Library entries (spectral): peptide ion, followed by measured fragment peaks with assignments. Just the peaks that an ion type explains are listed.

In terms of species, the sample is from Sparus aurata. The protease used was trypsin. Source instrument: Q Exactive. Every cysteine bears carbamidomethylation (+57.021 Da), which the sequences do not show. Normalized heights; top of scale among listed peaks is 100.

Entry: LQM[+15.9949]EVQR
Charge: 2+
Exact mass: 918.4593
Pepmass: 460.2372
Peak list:
[72.082]=18 immonium V
[84.045]=17 immonium E-H2O
[86.097]=100 immonium L/I
[101.072]=16 immonium Q
[102.056]=7 immonium E
[175.119]=21 y1
[214.156]=4 a2
[225.124]=16 b2-NH3
[242.150]=16 b2
[303.178]=14 y2
[394.690]=13 y6-H2O++
[402.246]=12 y3
[403.695]=5 y6++
[531.290]=19 y4
[614.327]=31 y5-CH4SO
[678.324]=29 y5
[789.354]=6 y6-NH3
ID confidence: 99%

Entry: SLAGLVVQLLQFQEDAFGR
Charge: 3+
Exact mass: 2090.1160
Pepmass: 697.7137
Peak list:
[171.112]=13 int GL
[173.127]=100 a2
[175.118]=28 y1
[185.128]=9 int LA
[185.163]=9 int LV-CO
[199.143]=7 int VV
[199.179]=12 int LL-CO
[201.122]=55 b2
[213.158]=7 int LV
[214.153]=9 int QL-CO
[227.174]=10 int LL
[228.133]=24 int VQ
[232.139]=20 y2
[242.148]=39 int QL
[270.179]=10 int GLV
[272.158]=8 b3
[276.132]=14 int QF
[311.169]=21 b4-H2O
[327.201]=14 int VVQ
[329.180]=13 b4
[341.216]=28 int VQL
[355.232]=11 int QLL
[379.208]=18 y3
[402.682]=8 y7-H2O++
[414.268]=12 a5
[424.253]=18 b5-H2O
[440.284]=12 int LVVQ
[442.264]=14 b5
[450.243]=42 y4
[513.337]=7 a6
[523.322]=12 b6-H2O
[540.246]=9 y9-H2O++
[541.331]=19 b6
[565.268]=29 y5
[694.310]=40 y6
[768.456]=9 b8
[805.349]=12 y7-NH3
[822.368]=50 y7
[881.540]=14 b9
[969.435]=76 y8
[1079.483]=9 y9-H2O
[1080.471]=22 y9-NH3
[1097.496]=50 y9
[1210.579]=30 y10
[1323.673]=16 y11
[1451.720]=8 y12
[1452.718]=11 y12 M+1
ID confidence: 99%

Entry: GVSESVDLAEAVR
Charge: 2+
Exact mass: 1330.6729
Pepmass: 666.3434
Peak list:
[102.055]=17 immonium E
[129.102]=100 a2
[157.096]=34 b2
[175.118]=47 y1
[226.117]=17 b3-H2O
[244.128]=15 b3
[286.102]=15 int SES-H2O
[304.112]=11 int SES
[345.223]=13 y3
[355.158]=10 b4-H2O
[474.264]=12 y4
[545.301]=32 y5
[658.384]=33 y6
[773.410]=69 y7
[872.479]=31 y8
[959.508]=58 y9
[1088.552]=10 y10
[1175.583]=24 y11
ID confidence: 99%

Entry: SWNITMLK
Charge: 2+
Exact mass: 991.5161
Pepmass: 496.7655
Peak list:
[74.060]=10 immonium T
[84.081]=26 immonium K-NH3
[86.097]=100 immonium L/I
[87.055]=14 immonium N
[104.053]=8 immonium M
[129.102]=25 y1-H2O
[130.086]=14 y1-NH3
[147.112]=22 y1
[159.091]=11 immonium W
[242.185]=3 y2-H2O
[246.123]=59 a2
[260.196]=11 y2
[274.117]=23 b2
[311.170]=9 int NIT-H2O
[329.180]=7 int NIT
[346.177]=3 int ITM
[388.160]=3 b3
[391.236]=8 y3
[492.282]=12 y4
[605.367]=6 y5
[702.382]=4 y6-NH3
[719.408]=23 y6
ID confidence: 99%